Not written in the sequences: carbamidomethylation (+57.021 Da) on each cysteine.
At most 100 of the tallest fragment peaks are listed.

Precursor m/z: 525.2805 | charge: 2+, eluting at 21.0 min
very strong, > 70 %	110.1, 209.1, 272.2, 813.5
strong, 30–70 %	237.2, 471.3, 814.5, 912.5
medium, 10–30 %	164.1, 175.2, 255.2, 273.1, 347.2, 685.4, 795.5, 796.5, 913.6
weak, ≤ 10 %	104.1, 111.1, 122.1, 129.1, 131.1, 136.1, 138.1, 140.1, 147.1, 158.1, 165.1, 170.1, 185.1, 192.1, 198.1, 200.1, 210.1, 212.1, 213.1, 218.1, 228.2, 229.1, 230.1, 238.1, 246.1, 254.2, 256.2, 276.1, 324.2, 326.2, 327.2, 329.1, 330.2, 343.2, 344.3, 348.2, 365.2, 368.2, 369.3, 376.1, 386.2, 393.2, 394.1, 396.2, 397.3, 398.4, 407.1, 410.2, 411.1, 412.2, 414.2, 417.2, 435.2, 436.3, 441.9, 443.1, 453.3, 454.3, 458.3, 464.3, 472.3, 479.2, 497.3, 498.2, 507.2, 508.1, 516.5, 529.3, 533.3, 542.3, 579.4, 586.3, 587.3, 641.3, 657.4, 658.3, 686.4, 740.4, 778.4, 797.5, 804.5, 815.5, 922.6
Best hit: HVQVDQAPR, 99%
Theoretical neutral mass: 1048.5414 Da; Precursor mass error: +4.8 ppm; Matched intensity: 66%; Cleavages seen: 8 of 8; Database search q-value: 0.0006; Protein's organism: Trypanosoma brucei; Order not fixed by the main ion series: none
Fragment ions:
* 175.2 = y1
* 272.2 = y2
* 343.2 = y3
* 471.3 = y4
* 586.3 = y5
* 685.4 = y6
* 813.5 = y7
* 912.5 = y8
* 237.2 = b2
* 365.2 = b3
* 464.3 = b4
* 579.4 = b5
* 778.4 = b7
* 158.1 = y1-NH3
* 254.2 = y2-H2O
* 255.2 = y2-NH3
* 326.2 = y3-NH3
* 454.3 = y4-NH3
* 795.5 = y7-H2O
* 796.5 = y7-NH3
* 347.2 = b3-H2O
* 209.1 = a2
* 472.3 = y4 isotope
* 587.3 = y5 isotope
* 686.4 = y6 isotope
* 797.5 = y7-NH3 isotope
* 814.5 = y7 isotope
* 913.6 = y8 isotope

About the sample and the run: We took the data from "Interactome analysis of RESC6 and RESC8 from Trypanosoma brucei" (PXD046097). Sample: Trypanosoma brucei. The sample: strain: procyclic form 29-13; material: mitochondrial extract; extract: streptavidin pulldown of biotinylated proteins; genotype: parental (no TurboID). The digestion used trypsin. The peptide ions were fragmented by HCD; the mass spectrometer was Orbitrap Fusion Lumos. Low-resolution MS/MS; allow 0.5 m/z on fragment masses.